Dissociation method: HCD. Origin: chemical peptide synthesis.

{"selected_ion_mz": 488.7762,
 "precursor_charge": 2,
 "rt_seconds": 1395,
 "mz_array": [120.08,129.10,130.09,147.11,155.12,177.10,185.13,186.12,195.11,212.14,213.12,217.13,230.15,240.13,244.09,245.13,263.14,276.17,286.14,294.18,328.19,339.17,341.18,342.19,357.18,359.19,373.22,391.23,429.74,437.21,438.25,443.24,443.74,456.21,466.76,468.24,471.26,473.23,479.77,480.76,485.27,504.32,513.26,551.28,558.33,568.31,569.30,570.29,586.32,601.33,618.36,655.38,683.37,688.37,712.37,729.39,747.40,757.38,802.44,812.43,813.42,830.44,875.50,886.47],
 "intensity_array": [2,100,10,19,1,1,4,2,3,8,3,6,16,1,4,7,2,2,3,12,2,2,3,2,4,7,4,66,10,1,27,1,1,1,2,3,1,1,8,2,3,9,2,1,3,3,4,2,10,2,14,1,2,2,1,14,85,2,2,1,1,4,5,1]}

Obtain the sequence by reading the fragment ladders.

Precursor record: m/z 488.7762 | charge 2+ | neutral mass 975.538 Da.

With water plus a proton (19.018) as the starting point, the y ladder from the C-terminus reads:
y1 147.11: +128.09 = K
y2 294.18: +147.07 = F
y3 391.23: +97.05 = P
y4 504.32: +113.09 = L/I
y5 618.36: +114.04 = N
y6 747.40: +129.04 = E
y7 875.50: +128.10 = K
Last y ion to MH+: 101.05 = T

b series read N-terminus first; origin at a proton (1.007):
b2 230.15: +229.14 = a gap that could be K + T
b3 359.19: +129.04 = E
b4 473.23: +114.04 = N
b5 586.32: +113.09 = L/I
b6 683.37: +97.05 = P
b7 830.44: +147.07 = F
Interval from the last b ion to the full peptide (MH+ less H2O): 128.09 = K

Peptide: TKENLPFK | calculated mass: 975.539 Da. The mass differences alone cannot distinguish L from I.

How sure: 99%
Fragment ions: y1+ +K (147.11); y2+ +F (294.18); y3+ +P (391.23); y4+ +L (504.32); y5+ +N (618.36); y6+ +E (747.40); y7+ +K (875.50); y7++ (438.25); b2+ +TK (230.15); b3+ +E (359.19); b4+ +N (473.23); b5+ +L (586.32); b6+ +P (683.37); b6++ (342.19); b7+ +F (830.44); y1-H2O+ (129.10); y1-NH3+ (130.09); y2-H2O+ (276.17); y3-H2O+ (373.22); y6-H2O+ (729.39); y7-NH3++ (429.74); b2-H2O+ (212.14); b2-NH3+ (213.12); b3-H2O+ (341.18); b4-NH3+ (456.21); b5-H2O+ (568.31); b5-NH3+ (569.30); b7-H2O+ (812.43); b7-NH3+ (813.42); a5+ (558.33); a6+ (655.38); a7+ (802.44); precursor-H2O++ (479.77); int(PF-CO) (217.13); int(EN) (244.09); int(PF) (245.13); int(ENL-H2O) (339.17); int(ENL) (357.18); int(KENL) (485.27); immonium F (120.08)